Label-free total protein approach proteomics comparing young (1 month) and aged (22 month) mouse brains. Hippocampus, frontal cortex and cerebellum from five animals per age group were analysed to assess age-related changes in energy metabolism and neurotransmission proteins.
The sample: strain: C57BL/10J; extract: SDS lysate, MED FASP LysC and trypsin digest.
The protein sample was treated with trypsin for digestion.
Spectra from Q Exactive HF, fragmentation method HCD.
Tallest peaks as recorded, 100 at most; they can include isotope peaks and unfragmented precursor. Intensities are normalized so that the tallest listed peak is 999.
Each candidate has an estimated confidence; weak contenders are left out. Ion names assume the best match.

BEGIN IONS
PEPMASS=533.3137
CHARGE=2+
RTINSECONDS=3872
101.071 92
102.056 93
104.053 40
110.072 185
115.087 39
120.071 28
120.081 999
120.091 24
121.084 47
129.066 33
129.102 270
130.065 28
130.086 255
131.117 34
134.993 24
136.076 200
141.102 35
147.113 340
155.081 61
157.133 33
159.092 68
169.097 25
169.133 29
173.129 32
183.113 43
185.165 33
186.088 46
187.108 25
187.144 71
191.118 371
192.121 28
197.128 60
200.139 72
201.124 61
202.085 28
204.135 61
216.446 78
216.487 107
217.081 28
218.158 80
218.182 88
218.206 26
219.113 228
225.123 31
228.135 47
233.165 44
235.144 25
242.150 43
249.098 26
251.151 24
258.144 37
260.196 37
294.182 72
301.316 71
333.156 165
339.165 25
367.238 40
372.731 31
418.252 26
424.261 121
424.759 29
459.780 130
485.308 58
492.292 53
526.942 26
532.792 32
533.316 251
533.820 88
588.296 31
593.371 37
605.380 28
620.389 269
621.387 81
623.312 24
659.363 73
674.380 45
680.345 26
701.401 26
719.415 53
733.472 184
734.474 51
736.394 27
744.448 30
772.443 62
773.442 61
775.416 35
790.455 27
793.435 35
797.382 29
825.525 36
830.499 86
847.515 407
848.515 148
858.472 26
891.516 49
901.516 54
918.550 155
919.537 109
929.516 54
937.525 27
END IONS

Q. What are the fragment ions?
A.
  120.081 immonium F
  847.515 y7
  191.118 a2
  147.113 y1
  129.102 y1-H2O
  620.389 y5
  130.086 y1-NH3
  533.316 precursor^2
  219.113 b2
  733.472 y6
  333.156 b3
  918.550 y8
  848.515 y7 M+1
  459.780 y8^2
  424.261 y7^2
  533.820 precursor^2 M+1
  621.387 y5 M+1
  659.363 b6
  294.182 y2
  200.139 NL-CO internal
  772.443 b7
  773.442 b7 M+1
  734.474 y6 M+1
  121.084 immonium F M+1
  228.135 NL internal
  186.088 AN internal
  367.238 y6^2
  744.448 a7
  424.759 y7^2 M+1
  192.121 a2 M+1

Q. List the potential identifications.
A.
1) FANLGRIFK: 99%

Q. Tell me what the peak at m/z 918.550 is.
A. For m/z 918.550, the assignment is y8: the last 8 residues (ANLGRIFK), charge 1+.

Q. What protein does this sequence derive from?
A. Phosphatase and actin regulator 1 (Phactr1, Q2M3X8), residues 113 to 121.

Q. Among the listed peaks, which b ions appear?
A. b2, b3, b6 and b7.